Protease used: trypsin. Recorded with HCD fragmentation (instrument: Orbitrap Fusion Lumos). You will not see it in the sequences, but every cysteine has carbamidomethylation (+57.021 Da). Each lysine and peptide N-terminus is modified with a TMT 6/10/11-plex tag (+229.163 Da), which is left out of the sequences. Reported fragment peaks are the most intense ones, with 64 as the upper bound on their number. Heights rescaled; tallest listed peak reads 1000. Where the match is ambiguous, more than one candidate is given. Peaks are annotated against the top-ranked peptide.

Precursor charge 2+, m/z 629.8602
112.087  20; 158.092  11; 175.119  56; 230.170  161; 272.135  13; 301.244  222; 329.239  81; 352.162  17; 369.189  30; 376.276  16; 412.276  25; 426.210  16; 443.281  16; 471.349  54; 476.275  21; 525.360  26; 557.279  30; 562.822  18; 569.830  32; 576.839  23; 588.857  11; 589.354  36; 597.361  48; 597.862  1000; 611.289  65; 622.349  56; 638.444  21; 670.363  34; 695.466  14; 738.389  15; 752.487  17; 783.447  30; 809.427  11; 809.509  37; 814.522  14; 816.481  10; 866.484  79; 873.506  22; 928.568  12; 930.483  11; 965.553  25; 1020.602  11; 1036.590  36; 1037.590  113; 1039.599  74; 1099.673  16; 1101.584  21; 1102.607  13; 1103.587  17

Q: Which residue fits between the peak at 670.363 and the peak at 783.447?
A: The match is leucine or isoleucine (L/I): gap 113.084, residue mass 113.084.

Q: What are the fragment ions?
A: {"prec-CH4SO++": 597.862, "a1+": 301.244, "tag ion": 230.170, "b1+": 329.239, "y9-CH4SO+": 866.484, "y1+": 175.119, "b7-CH4SO+": 809.509, "b3+": 589.354, "y7+": 670.363, "y8+": 783.447, "y6+": 557.279, "y3-NH3+": 369.189, "b3-CH4SO+": 525.360, "b2-CH4SO+": 412.276, "b7+": 873.506, "b2+": 476.275, "b4-CH4SO+": 638.444, "imm R-NH3": 112.087, "b6-CH4SO+": 752.487, "y4-NH3+": 426.210, "b5-CH4SO+": 695.466, "y2-NH3+": 272.135, "y1-NH3+": 158.092, "b9-CH4SO+": 1020.602, "y9+": 930.483, "b6+": 816.481}

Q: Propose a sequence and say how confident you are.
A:
* VM[Oxidation]ILGGGPNR | 0.99

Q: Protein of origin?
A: Carbamoyl phosphate synthase large chain (carB, Q31QC6), residues 575 to 584.

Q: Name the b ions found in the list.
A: b1, b2, b3, b6 and b7.

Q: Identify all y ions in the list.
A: y1, y6, y7, y8 and y9.

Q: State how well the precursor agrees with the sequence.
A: The error is -0.6 ppm, given a calculated m/z of 629.8606.